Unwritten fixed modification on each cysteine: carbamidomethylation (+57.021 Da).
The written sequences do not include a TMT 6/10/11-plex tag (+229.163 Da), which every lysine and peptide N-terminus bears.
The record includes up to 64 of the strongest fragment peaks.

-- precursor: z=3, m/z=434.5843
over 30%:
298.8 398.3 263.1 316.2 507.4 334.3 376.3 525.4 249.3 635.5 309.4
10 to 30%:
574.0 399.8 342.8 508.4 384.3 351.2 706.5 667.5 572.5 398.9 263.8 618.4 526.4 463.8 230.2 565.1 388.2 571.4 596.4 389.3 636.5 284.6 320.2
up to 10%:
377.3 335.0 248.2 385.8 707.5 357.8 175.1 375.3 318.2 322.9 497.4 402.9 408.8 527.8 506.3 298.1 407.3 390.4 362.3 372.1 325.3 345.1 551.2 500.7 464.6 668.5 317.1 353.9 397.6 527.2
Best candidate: ASHAAQMK
Match probability: 0.99
PTMs: only the fixed ones
Calculated monoisotopic mass: 1300.7327 Da
Mass error: -1.3 ppm
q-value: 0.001
Neutral mass: 1300.731 Da
Fragment matches: {"y_1 +K": 376.3, "y_2 +M": 507.4, "y_3 +Q": 635.5, "y_4 +A": 706.5, "y_4^2+": 353.9, "b_3 +ASH": 525.4, "b_3^2+": 263.1, "b_4 +A": 596.4, "b_4^2+": 298.8, "b_5 +A": 667.5, "b_5^2+": 334.3, "b_6^2+ +Q": 398.3, "b_7^2+ +M": 463.8, "y_3-NH3": 618.4, "a_3": 497.4, "y_1 isotope": 377.3, "y_2 isotope": 508.4, "b_3 isotope": 526.4, "y_3 isotope": 636.5, "b_5 isotope": 668.5, "y_4 isotope": 707.5}

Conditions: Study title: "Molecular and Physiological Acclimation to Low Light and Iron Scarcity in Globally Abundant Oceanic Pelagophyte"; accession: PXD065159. Taxonomy: Pelagomonas calceolata. The study examines how the marine pelagophyte Pelagomonas calceolata acclimates to combined iron and light limitation. Cultures grown at high or low light and iron replete, deplete, or iron-resupplied were sampled at day and night for TMT-labelled proteomics, pooled into five TMT 10-plex sets with internal reference channels and fractionated by high-pH chromatography. Experimental condition: strain: CCMP1756; material: cells; medium: Aquil synthetic seawater; mixed conditions: iron replete, deplete and resupply at high and low light, day and night, plus pooled reference; fraction: 10. Proteolysis: trypsin. MS instrument: LTQ Orbitrap Velos | fragmentation: CID. Fragments were measured at unit resolution, so match them within 0.5 m/z.